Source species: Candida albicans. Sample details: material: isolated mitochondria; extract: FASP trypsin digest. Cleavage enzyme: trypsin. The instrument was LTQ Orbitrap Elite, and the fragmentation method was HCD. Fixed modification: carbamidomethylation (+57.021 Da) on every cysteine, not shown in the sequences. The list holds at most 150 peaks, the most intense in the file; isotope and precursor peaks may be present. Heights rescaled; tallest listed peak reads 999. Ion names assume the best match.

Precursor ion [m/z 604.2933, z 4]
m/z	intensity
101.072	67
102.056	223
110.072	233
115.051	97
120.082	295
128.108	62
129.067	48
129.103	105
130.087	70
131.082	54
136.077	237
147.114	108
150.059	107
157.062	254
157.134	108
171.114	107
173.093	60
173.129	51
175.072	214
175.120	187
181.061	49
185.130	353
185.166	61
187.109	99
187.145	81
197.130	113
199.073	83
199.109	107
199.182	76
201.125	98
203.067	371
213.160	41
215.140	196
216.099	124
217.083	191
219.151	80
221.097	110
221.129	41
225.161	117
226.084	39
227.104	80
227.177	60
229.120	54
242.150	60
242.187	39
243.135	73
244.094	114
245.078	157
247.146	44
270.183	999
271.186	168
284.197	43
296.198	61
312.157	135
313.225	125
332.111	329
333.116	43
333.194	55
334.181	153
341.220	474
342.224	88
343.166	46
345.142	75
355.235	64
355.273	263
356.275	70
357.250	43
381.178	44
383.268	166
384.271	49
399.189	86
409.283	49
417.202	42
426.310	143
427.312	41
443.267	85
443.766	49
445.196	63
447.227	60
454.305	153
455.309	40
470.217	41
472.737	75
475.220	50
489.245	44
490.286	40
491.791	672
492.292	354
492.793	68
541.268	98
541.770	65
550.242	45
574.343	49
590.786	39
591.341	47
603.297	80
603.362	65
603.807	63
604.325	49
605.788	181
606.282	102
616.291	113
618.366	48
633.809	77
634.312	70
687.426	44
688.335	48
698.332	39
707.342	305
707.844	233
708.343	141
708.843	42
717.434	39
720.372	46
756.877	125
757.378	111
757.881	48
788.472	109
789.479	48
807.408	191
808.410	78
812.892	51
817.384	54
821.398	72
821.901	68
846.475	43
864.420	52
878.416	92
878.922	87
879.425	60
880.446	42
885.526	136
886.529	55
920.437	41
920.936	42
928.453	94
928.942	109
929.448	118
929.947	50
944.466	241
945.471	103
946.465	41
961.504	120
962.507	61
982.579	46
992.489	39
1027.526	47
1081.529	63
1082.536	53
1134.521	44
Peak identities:
175.120 → y1+
490.286 → y4+
720.372 → y6+
807.408 → y7+
944.466 → y8+
472.737 → y8++
1081.529 → y9+
541.268 → y9++
633.809 → y11++
707.342 → y12++
756.877 → y13++
821.398 → y14++
878.416 → y15++
928.942 → y16++
203.067 → b2+
332.111 → b3+
445.196 → b4+
698.332 → y12-H2O++
812.892 → y14-NH3++
920.437 → y16-NH3++
175.072 → a2+
417.202 → a4+
343.166 → int. NEV
345.142 → int. TNE
470.217 → int. FNAH
102.056 → Imm-E
110.072 → Imm-H
120.082 → Imm-F
333.116 → b3+ 13C
541.770 → y9++ 13C
634.312 → y11++ 13C
707.844 → y12++ 13C
708.343 → y12++ 13C2
708.843 → y12++ 13C3
757.378 → y13++ 13C
757.881 → y13++ 13C2
808.410 → y7+ 13C
821.901 → y14++ 13C
878.922 → y15++ 13C
879.425 → y15++ 13C2
920.936 → y16-NH3++ 13C
929.448 → y16++ 13C
929.947 → y16++ 13C2
945.471 → y8+ 13C
1082.536 → y9+ 13C
Proposed sequence: SDEILTNEVFNAHHSETAMLR, 0.99
Modified residues: none | Precursor error: +4.5 ppm | Explained intensity: 32% | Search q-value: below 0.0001 | From protein: Glycine cleavage system P protein (GCV2, A0A1D8PE97) | Position in protein: 498-518 | Taxon: Candida albicans | Measured neutral mass: 2413.144 Da | Residues the ladder does not order: S1-D2, N11-A12, E16-T17, A18-L20